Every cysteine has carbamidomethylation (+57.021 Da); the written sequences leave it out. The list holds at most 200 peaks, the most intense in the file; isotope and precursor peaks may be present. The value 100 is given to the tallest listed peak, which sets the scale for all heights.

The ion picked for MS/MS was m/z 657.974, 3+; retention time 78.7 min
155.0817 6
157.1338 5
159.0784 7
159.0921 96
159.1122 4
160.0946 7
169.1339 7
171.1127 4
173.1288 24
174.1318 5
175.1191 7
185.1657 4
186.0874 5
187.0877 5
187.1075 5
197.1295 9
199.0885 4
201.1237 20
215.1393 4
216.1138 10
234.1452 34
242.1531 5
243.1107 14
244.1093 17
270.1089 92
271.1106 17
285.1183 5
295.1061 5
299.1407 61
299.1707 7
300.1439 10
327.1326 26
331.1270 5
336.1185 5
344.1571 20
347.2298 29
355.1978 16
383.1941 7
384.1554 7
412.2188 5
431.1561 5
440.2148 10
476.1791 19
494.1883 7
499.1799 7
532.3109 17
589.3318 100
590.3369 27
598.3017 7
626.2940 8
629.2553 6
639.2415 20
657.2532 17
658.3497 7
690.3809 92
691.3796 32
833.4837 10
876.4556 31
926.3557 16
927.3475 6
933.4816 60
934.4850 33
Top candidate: YYGDGTPGDIGWTGGQLSK
Confidence: 99%
Other candidates: none close
Modified residues: none
Monoisotopic mass: 1970.9010 Da
Bonds covered: 11 of 18
Residues the ladder does not order: G5-D9, G15-Q16, S18-K19
Peak identities: [(155.0817, "int. PG"), (159.0784, "int. GT"), (159.0921, "immonium W"), (160.0946, "immonium W isotope"), (171.1127, "int. IG"), (173.1288, "int. LS-CO"), (174.1318, "int. LS-CO isotope"), (186.0874, "int. GQ"), (201.1237, "int. LS"), (216.1138, "int. GW-CO"), (234.1452, "y2"), (243.1107, "int. GGQ"), (244.1093, "int. GW"), (270.1089, "int. PGD"), (271.1106, "int. PGD isotope"), (299.1407, "a2"), (299.1707, "int. GQL"), (300.1439, "a2 isotope"), (327.1326, "b2"), (331.1270, "int. GDGT"), (336.1185, "int. YGD"), (344.1571, "int. TGGQ"), (347.2298, "y3"), (383.1941, "int. PGDI"), (384.1554, "b3"), (440.2148, "int. PGDIG"), (499.1799, "b4"), (532.3109, "y5"), (589.3318, "y6"), (590.3369, "y6 isotope"), (626.2940, "int. PGDIGW"), (639.2415, "b6-H2O"), (690.3809, "y7"), (691.3796, "y7 isotope"), (876.4556, "y8"), (926.3557, "b9"), (933.4816, "y9"), (934.4850, "y9 isotope")]

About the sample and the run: For digestion, trypsin was used. Spectra from Q Exactive.